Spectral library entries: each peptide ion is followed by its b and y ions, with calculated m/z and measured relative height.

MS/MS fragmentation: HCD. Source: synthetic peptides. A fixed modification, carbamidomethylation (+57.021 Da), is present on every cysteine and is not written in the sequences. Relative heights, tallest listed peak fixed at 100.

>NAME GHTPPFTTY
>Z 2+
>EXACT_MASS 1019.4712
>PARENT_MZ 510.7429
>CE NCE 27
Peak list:
182.081/100 "y1"
195.088/23 "b2"
245.624/3 "b5++"
283.129/86 "y2"
296.135/24 "b3"
319.158/1 "b6++"
369.682/5 "b7++"
384.177/6 "y3"
393.188/4 "b4"
420.206/1 "b8++"
490.241/4 "b5"
628.298/3 "y5"
637.309/27 "b6"
738.357/35 "b7"
839.405/23 "b8"
$$$$

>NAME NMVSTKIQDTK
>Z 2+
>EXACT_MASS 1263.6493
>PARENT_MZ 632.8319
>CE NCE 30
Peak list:
147.113/19 "y1"
248.160/93 "y2"
363.187/34 "y3"
460.756/17 "y8++"
491.246/95 "y4"
575.810/34 "y10++"
604.330/100 "y5"
661.334/13 "b6"
774.418/11 "b7"
902.476/8 "b8"
920.505/10 "y8"
1017.503/27 "b9"
1118.551/6 "b10"
$$$$

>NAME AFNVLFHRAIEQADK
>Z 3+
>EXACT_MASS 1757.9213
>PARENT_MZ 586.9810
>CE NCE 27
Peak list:
147.113/5 "y1"
219.113/14 "b2"
262.140/3 "y2"
333.156/13 "b3"
333.177/2 "y3"
432.224/6 "b4"
461.235/3 "y4"
465.754/4 "y8++"
493.272/1 "b8++"
528.791/1 "b9++"
534.283/8 "y9++"
545.308/1 "b5"
590.278/2 "y5"
607.817/29 "y10++"
664.359/61 "y11++"
703.362/1 "y6"
713.894/33 "y12++"
749.402/1 "b13++"
770.915/100 "y13++"
774.399/2 "y7"
806.915/8 "b14++"
844.449/7 "y14++"
$$$$

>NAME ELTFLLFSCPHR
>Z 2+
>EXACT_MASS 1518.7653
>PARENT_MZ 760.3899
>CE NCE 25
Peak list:
175.119/9 "y1"
243.134/13 "b2"
312.178/2 "y2"
344.182/9 "b3"
409.231/27 "y3"
458.727/3 "y7++"
491.250/20 "b4"
515.269/5 "y8++"
569.261/23 "y4"
588.803/11 "y9++"
604.334/25 "b5"
639.327/30 "y10++"
656.293/58 "y5"
695.869/2 "y11++"
717.418/14 "b6"
803.362/100 "y6"
864.487/5 "b7"
916.446/87 "y7"
951.519/4 "b8"
1029.530/39 "y8"
1111.549/2 "b9"
1176.598/17 "y9"
1277.646/12 "y10"
1345.661/4 "b11"
$$$$

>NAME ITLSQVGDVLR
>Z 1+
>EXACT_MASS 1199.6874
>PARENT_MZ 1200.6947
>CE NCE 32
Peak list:
175.119/46 "y1"
215.139/7 "b2"
288.203/10 "y2"
387.271/100 "y3"
415.255/5 "b4"
502.298/7 "y4"
543.314/11 "b5"
559.320/7 "y5"
642.382/11 "b6"
658.388/10 "y6"
786.447/5 "y7"
814.430/11 "b8"
913.499/8 "b9"
$$$$

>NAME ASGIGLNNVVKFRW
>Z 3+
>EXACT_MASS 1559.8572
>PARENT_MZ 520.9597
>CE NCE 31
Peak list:
159.076/13 "b2"
216.098/3 "b3"
329.182/2 "b4"
361.198/4 "y2"
474.774/2 "y7++"
508.267/8 "y3"
531.796/11 "y8++"
588.338/8 "y9++"
616.849/100 "y10++"
636.362/10 "y4"
673.391/12 "y11++"
701.901/42 "y12++"
735.430/16 "y5"
745.417/14 "y13++"
834.498/4 "y6"
948.541/5 "y7"
1062.584/5 "y8"
1232.690/2 "y10"
$$$$

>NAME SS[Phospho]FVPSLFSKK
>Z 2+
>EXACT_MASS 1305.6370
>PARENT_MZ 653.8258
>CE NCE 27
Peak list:
147.113/3 "y1"
362.240/3 "y3"
402.106/3 "b3"
403.742/6 "y7++"
501.174/6 "b4"
509.308/3 "y4"
526.811/2 "y9++"
610.310/1 "y10++"
622.392/2 "y5"
709.424/3 "y6"
806.477/100 "y7"
905.545/8 "y8"
$$$$

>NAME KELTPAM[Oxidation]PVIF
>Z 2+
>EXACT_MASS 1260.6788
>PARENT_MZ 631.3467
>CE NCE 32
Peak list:
166.086/15 "y1"
258.145/4 "b2"
279.170/23 "y2"
285.168/2 "b5++"
320.687/4 "b6++"
371.229/6 "b3"
394.205/42 "b7++"
442.731/4 "b8++"
472.277/24 "b4"
475.292/7 "y4"
492.265/5 "b9++"
640.366/34 "b6"
787.402/100 "b7"
790.417/3 "y7"
983.523/29 "b9"
1096.607/3 "b10"
$$$$

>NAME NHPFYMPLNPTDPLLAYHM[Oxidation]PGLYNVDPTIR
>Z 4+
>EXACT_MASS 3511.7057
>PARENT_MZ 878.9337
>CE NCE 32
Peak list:
175.119/10 "y1"
252.109/34 "b2"
288.203/2 "y2"
349.162/3 "b3"
395.671/6 "b6++"
444.197/13 "b7++"
486.303/100 "y4"
496.230/7 "b4"
500.739/2 "b8++"
557.761/2 "b9++"
588.291/5 "y15+++"
601.330/12 "y5"
622.835/6 "y11++"
659.294/29 "b5"
696.353/5 "y12++"
700.399/8 "y6"
714.324/5 "b12++"
764.882/5 "y13++"
790.334/82 "b6"
800.407/6 "y21+++"
814.442/13 "y7"
819.393/2 "b14++"
838.421/2 "y22+++"
846.414/5 "y14++"
881.933/8 "y15++"
887.387/2 "b7"
938.475/6 "y16++"
977.505/13 "y8"
995.017/3 "y17++"
1000.471/23 "b8"
1043.543/33 "y18++"
1090.589/2 "y9"
1101.057/6 "y19++"
1114.514/26 "b9"
1147.611/5 "y10"
1151.580/4 "y20++"
1200.107/16 "y21++"
1244.663/33 "y11"
1257.128/4 "y22++"
1391.699/5 "y12"
1427.641/3 "b12"
1528.758/3 "y13"
1762.858/2 "y15"
$$$$

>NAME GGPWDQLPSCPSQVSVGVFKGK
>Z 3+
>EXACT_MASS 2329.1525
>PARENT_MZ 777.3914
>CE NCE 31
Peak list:
147.113/5 "y1"
204.134/11 "y2"
212.103/16 "b3"
332.229/10 "y3"
367.732/2 "y7++"
398.182/6 "b4"
411.248/2 "y8++"
460.782/1 "y9++"
479.298/17 "y4"
513.209/12 "b5"
568.327/2 "y11++"
578.366/3 "y5"
616.854/16 "y12++"
635.388/29 "y6"
641.268/7 "b6"
696.869/15 "y13++"
734.456/8 "y7"
740.385/7 "y14++"
754.352/18 "b7"
788.911/100 "y15++"
821.488/36 "y8"
845.453/23 "y16++"
909.483/3 "y17++"
920.556/19 "y9"
938.437/1 "b9"
966.996/8 "y18++"
1048.615/6 "y10"
1060.036/3 "y19++"
1098.467/4 "b10"
1135.647/4 "y11"
1232.700/29 "y12"
1392.730/2 "y13"
1479.762/2 "y14"
1576.815/7 "y15"
$$$$

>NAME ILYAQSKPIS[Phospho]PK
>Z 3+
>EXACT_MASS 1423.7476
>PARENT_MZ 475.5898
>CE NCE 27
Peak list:
147.113/28 "y1"
227.175/48 "b2"
244.166/33 "y2"
390.239/14 "b3"
411.164/5 "y3"
482.747/8 "y8++"
518.265/35 "y9++"
591.302/10 "b10++"
599.797/100 "y10++"
621.301/36 "y5"
656.339/56 "y11++"
836.428/20 "y7"
1035.523/11 "y9"
$$$$

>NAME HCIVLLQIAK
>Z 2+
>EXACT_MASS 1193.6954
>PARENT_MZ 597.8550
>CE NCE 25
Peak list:
147.113/22 "y1"
218.150/33 "y2"
298.097/100 "b2"
331.234/22 "y3"
368.712/22 "b6++"
411.181/33 "b3"
432.742/11 "b7++"
459.293/11 "y4"
489.284/11 "b8++"
510.249/22 "b4"
529.326/22 "y9++"
572.377/11 "y5"
623.333/22 "b5"
685.461/22 "y6"
736.417/22 "b6"
784.529/56 "y7"
864.476/56 "b7"
897.613/100 "y8"
977.560/22 "b8"
1048.597/11 "b9"
1057.644/89 "y9"
$$$$